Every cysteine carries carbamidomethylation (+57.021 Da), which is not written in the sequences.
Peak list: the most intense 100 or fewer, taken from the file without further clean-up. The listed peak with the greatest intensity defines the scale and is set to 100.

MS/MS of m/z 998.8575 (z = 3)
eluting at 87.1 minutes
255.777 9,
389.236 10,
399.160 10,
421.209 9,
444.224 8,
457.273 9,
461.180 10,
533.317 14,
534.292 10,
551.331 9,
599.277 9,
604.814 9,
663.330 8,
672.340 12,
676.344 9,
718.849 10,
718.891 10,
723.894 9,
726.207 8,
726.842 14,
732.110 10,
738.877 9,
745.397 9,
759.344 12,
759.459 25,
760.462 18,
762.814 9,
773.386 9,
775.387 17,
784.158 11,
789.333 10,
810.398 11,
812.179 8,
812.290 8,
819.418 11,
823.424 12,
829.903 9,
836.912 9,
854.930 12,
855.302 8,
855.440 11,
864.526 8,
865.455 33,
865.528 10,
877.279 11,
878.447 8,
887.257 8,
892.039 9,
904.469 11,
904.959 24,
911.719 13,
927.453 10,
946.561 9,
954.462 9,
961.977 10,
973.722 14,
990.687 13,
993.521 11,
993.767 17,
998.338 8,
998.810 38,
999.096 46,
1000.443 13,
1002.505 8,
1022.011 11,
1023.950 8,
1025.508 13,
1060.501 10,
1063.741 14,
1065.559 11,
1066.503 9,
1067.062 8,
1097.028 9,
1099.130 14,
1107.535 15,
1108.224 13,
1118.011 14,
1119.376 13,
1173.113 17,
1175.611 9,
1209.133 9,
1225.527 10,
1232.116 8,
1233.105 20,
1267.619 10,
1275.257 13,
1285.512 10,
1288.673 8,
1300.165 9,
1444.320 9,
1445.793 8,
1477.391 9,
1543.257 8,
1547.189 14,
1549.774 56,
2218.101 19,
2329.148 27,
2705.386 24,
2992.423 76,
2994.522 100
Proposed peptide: NTLHLSAQPGSLCGLSAVDQSVLILESGK (60%)
Precursor neutral mass: 2993.551 Da
Marked peaks:
b14++	718.849
y7	759.459
y7 13C	760.462
b15++	775.387
b16-NH3++	810.398
b8	865.455
b10-NH3	1002.505
b20++	1025.508
b21-NH3++	1060.501
y21++	1065.559
y14	1445.793
b15	1549.774
b22-H2O	2218.101

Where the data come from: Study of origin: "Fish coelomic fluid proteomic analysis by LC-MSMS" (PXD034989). Cleaved with trypsin. Run on timsTOF Pro.